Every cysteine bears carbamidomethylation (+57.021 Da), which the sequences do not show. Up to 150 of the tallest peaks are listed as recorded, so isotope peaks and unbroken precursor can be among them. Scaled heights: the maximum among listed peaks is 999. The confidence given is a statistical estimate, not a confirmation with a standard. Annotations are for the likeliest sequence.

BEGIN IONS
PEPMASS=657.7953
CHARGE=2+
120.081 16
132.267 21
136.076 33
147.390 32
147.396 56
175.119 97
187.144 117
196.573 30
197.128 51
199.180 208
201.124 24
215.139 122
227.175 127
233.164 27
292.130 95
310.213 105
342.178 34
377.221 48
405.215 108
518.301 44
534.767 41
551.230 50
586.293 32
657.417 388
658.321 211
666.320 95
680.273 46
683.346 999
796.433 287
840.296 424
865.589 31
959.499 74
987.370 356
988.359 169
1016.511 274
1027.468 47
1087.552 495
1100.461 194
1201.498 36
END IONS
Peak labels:
y1 +R	175.119
y4 +TCD	551.230
y5 +E	680.273
y6 +C	840.296
y7 +F	987.370
y8 +L	1100.461
y9 +T	1201.498
b2 +LT	215.139
b2-H2O	197.128
b3-H2O	310.213
a2	187.144
imm F	120.081
Peptide call: LTLFCETCDR, 99%
PTMs: only the fixed ones; Monoisotopic mass: 1313.5744 Da; Share of listed intensity explained: 29%; Bonds covered: 7 of 9; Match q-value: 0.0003; Residues whose order the peaks leave open: T7-D9

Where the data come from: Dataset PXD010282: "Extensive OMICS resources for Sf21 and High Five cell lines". Organisms in this study: Spodoptera frugiperda and Trichoplusia ni. The peptides come from proteins digested with trypsin. These are deconvoluted peaks, so an ion of higher charge, the precursor included, can appear at its 1+ m/z.